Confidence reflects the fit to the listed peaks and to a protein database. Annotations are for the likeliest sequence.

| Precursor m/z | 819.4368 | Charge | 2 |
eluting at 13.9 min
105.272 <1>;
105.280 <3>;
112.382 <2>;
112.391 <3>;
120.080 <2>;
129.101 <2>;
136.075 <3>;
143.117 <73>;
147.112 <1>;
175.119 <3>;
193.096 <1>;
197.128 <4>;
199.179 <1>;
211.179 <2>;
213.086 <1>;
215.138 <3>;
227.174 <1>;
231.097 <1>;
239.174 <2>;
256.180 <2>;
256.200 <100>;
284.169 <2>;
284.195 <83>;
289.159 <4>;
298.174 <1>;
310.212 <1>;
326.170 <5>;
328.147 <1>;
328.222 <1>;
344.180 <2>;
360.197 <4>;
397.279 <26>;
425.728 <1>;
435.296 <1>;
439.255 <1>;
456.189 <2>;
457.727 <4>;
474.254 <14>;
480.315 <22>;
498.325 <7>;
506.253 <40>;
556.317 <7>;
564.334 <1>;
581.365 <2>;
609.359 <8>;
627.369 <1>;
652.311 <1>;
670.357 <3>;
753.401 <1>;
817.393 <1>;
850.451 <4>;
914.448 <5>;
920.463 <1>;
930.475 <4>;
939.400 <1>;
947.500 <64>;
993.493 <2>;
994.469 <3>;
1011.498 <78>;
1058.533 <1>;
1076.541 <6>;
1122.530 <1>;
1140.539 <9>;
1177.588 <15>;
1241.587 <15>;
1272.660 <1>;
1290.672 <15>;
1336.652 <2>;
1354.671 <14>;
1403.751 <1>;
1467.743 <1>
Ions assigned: 143.117 = a1, 175.119 = y1, 197.128 = int PV, 199.179 = int LL-CO, 213.086 = int TE-H2O, 215.138 = int LT, 227.174 = int LL, 231.097 = int TE, 256.200 = a2, 284.195 = b2, 289.159 = y2, 310.212 = int LLT-H2O, 326.170 = int LTE-H2O, 328.147 = int TEP, 328.222 = int LLT, 344.180 = int LTE, 360.197 = y3, 397.279 = b3, 425.728 = y8-CH4SO^2, 456.189 = int PPM[Oxidation]N, 457.727 = y8^2, 474.254 = y9-CH4SO^2, 480.315 = b4-H2O, 498.325 = b4, 506.253 = y9^2, 556.317 = y5, 609.359 = b5-H2O, 627.369 = b5, 652.311 = int PPM[Oxidation]NPV, 670.357 = y6, 753.401 = y7-CH4SO, 817.393 = y7, 850.451 = y8-CH4SO, 914.448 = y8, 947.500 = y9-CH4SO, 994.469 = y9-NH3, 1011.498 = y9, 1076.541 = y10-CH4SO, 1122.530 = y10-H2O, 1140.539 = y10, 1177.588 = y11-CH4SO, 1241.587 = y11, 1290.672 = y12-CH4SO, 1336.652 = y12-H2O, 1354.671 = y12, 1403.751 = y13-CH4SO, 1467.743 = y13
Peptide: [Carbamidomethyl]-ILLTEPPM[Oxidation]NPVANR (0.85)
Mods: carbamidomethylation on the N-terminus and oxidation on M8 | Elemental formula: C71H120N20O22S | Calculated monoisotopic mass: 1636.8607 Da | Precursor mass error: -1.0 ppm | Bond coverage: 12 of 13 | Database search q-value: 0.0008 | Observed mass: 1636.859 Da | Order not fixed by the main ion series: P10-V11

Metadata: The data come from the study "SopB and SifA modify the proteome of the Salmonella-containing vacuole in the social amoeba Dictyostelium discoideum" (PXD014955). The study covers Dictyostelium discoideum and Salmonella enterica subsp. enterica serovar Typhimurium str. 14028S. Sample details: fraction: gel slice 6. Digestion: trypsin. Spectra from Q Exactive, fragmentation method HCD.